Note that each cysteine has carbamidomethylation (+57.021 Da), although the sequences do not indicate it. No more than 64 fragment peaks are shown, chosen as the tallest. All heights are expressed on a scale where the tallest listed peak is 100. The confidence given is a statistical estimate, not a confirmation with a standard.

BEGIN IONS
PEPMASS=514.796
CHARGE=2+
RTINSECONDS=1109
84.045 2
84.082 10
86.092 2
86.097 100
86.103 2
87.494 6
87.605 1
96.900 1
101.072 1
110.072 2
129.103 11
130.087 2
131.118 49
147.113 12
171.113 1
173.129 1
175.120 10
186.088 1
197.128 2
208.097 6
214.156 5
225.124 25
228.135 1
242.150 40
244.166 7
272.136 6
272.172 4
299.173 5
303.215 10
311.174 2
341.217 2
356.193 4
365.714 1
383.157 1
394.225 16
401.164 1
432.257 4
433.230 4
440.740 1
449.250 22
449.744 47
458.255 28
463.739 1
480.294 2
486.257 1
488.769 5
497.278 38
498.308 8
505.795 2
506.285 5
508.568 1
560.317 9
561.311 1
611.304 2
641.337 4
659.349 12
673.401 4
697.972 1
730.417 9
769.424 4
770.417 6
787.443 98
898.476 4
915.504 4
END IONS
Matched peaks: {"y1 +K": 147.113, "y2 +R": 303.215, "y3 +E": 432.257, "y4 +Q": 560.317, "y5 +L": 673.401, "y6 +G": 730.417, "y6^2+": 365.714, "y7 +G": 787.443, "y7^2+": 394.225, "y8 +Q": 915.504, "y8^2+": 458.255, "b2 +LQ": 242.150, "b3 +G": 299.173, "b4 +G": 356.193, "y1-H2O": 129.103, "y1-NH3": 130.087, "y7-NH3": 770.417, "y8-NH3": 898.476, "y8-H2O^2+": 449.250, "y8-NH3^2+": 449.744, "b2-NH3": 225.124, "b8-NH3^2+": 433.230, "a2": 214.156, "precursor-H2O^2+": 505.795, "precursor-NH3^2+": 506.285, "int(GL)": 171.113, "int(QG)": 186.088, "int(GGL)": 228.135, "E-H2O immonium": 84.045, "K-NH3 immonium": 84.082, "L/I immonium": 86.097, "Q immonium": 101.072}
Assignment: LQGGLQERK - 0.99
Formula: C43H77N15O14
Monoisotopic mass: 1027.5774 Da
Matched intensity: 73%
Bonds covered: 8 of 8
Protein match: Nucleolar RNA helicase 2 (Ddx21, Q9JIK5)
Protein positions: 320-328
Organism: Mus musculus
Measured neutral mass: 1027.577 Da

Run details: In terms of species, the sample is from Mus musculus. The sample: material: primary hepatocytes; genotype: liver-specific Cluh knockout. Protease: trypsin. The peptide ions were fragmented by HCD; the mass spectrometer was Q Exactive.